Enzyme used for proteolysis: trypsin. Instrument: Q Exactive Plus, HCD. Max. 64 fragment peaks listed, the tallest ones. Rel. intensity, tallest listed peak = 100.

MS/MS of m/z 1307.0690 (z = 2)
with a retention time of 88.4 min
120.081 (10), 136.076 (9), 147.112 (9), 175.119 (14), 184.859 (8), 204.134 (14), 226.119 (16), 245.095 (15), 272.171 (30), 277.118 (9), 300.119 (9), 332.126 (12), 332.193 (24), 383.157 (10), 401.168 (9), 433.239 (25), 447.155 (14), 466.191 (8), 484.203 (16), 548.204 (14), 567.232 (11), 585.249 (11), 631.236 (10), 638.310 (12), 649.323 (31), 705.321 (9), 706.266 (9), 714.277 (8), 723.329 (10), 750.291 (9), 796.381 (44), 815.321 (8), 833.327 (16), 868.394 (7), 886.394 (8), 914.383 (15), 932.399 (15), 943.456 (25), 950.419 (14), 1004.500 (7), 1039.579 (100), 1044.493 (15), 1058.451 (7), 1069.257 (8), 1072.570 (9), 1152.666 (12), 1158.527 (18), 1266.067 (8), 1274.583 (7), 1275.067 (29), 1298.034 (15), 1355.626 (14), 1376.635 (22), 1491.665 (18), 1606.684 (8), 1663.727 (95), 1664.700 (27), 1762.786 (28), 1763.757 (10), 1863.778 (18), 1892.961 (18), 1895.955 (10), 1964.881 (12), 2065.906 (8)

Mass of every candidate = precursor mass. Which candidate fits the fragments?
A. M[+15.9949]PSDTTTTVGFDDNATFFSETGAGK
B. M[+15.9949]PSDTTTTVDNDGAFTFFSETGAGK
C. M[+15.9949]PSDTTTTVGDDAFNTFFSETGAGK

C; M[+15.9949]PSDTTTTVGDDAFNTFFSETGAGK.

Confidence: almost certain, 99%
Ion assignments: 147.112 (y1) | 204.134 (y2) | 332.193 (y4) | 433.239 (y5) | 649.323 (y7) | 796.381 (y8) | 943.456 (y9) | 1044.493 (y10) | 1158.527 (y11) | 1376.635 (y13) | 1491.665 (y14) | 1606.684 (y15) | 1663.727 (y16) | 1762.786 (y17) | 1964.881 (y19) | 2065.906 (y20) | 245.095 (b2) | 332.126 (b3) | 447.155 (b4) | 548.204 (b5) | 750.291 (b7) | 950.419 (b9) | 383.157 (b4-64) | 484.203 (b5-64) | 585.249 (b6-64) | 631.236 (b6-18) | 833.327 (b8-18) | 932.399 (b9-18) | 1275.067 (prec-64^2) | 300.119 (int(PSD)) | 401.168 (int(PSDT)) | 120.081 (Imm-F)